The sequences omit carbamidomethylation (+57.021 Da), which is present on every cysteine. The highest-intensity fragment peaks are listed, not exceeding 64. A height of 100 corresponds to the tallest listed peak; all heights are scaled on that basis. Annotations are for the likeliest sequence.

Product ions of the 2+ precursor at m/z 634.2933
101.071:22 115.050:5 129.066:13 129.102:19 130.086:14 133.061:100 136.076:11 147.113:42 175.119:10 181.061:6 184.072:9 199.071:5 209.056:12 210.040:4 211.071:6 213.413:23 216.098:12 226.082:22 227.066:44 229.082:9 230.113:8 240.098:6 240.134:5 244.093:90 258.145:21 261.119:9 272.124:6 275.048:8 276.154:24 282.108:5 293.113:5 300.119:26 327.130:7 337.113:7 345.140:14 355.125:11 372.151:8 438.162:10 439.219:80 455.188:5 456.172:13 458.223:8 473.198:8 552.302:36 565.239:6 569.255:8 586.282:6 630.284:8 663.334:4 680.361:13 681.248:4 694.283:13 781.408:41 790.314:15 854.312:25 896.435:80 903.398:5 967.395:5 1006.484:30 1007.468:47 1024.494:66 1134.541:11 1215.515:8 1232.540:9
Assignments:
mz,ion
147.113,y1 +K
276.154,y2 +E
439.219,y3 +Y
552.302,y4 +I
680.361,y5 +Q
781.408,y6 +T
896.435,y7 +D
1024.494,y8 +Q
244.093,b2 +DQ
372.151,b3 +Q
129.102,y1-H2O
130.086,y1-NH3
258.145,y2-H2O
663.334,y5-NH3
1006.484,y8-H2O
1007.468,y8-NH3
1134.541,y9-H2O
226.082,b2-H2O
227.066,b2-NH3
355.125,b3-NH3
216.098,a2
230.113,TQ internal
293.113,YE internal
327.130,QDT-H2O internal
345.140,QDT internal
458.223,DTQI internal
473.198,QQDT internal
101.071,imm. Q
136.076,imm. Y
Best match: DQQDTQIYEK
ID confidence: 0.99
Mods: none
Elemental formula: C53H82N14O22
Share of listed intensity explained: 66%
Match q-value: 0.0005
Organism: Homo sapiens

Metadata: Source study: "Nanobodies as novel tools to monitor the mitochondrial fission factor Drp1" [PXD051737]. The biological source of the sample is Homo sapiens. Recorded for this sample: strain: U2OS; material: cell lysate pull-down (bound fraction); extract: nanotrap immunoprecipitation. Peptides were generated by digestion with trypsin. The instrument used was Q Exactive HF. The peak lists were processed by MaxQuant, which moves fragments of known charge to their 1+ m/z.